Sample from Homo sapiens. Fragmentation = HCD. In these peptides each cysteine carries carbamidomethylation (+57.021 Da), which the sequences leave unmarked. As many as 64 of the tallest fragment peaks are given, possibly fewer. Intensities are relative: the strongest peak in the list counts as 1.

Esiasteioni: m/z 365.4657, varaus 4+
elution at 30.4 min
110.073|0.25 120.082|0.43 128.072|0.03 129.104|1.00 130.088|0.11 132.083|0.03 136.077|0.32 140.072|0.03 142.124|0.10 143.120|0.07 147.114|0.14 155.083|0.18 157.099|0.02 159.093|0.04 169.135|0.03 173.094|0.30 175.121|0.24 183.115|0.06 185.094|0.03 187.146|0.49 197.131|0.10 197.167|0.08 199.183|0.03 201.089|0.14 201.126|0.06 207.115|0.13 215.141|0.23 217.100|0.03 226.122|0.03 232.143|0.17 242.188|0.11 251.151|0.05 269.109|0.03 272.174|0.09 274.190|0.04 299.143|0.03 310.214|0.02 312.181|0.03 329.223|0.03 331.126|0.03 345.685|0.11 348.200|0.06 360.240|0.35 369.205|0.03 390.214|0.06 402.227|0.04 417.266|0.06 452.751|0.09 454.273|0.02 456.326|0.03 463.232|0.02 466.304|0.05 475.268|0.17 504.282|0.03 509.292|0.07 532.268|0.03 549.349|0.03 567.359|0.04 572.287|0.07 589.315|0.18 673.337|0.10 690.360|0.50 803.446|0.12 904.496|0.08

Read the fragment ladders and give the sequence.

The uncharged mass of the precursor at m/z 365.4657 (4+) is 1457.834 Da.

For the y series, read from the C-terminus and start from water plus a proton (19.018):
y1 175.121: +156.103 = R
y2 232.143: +57.022 = G
y3 360.240: +128.097 = K
y4 475.268: +115.028 = D
y5 589.315: +114.047 = N
y6 690.360: +101.045 = T
y7 803.446: +113.086 = L/I
y8 904.496: +101.050 = T
Whole peptide (MH+) minus the last y ion: 554.34 = residues not identified by this step

Together the steps give [554.34]TLTNDKGR, with each open stretch written as its mass. Any L could be I.

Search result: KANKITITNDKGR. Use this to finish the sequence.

KANKI accounts for the 554.34 gap (calc. 554.354).
Total: 1457.831 Da calculated, 1457.834 Da from the precursor.

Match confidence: 0.90
Assignments: 159.093 = y4+++, 175.121 = y1, 183.115 = b2-NH3, 232.143 = y2, 345.685 = y6++, 360.240 = y3, 402.227 = y7++, 452.751 = y8++, 456.326 = internal-KITI, 475.268 = y4, 509.292 = y9++, 572.287 = y5-NH3, 589.315 = y5, 673.337 = y6-NH3, 690.360 = y6, 803.446 = y7, 904.496 = y8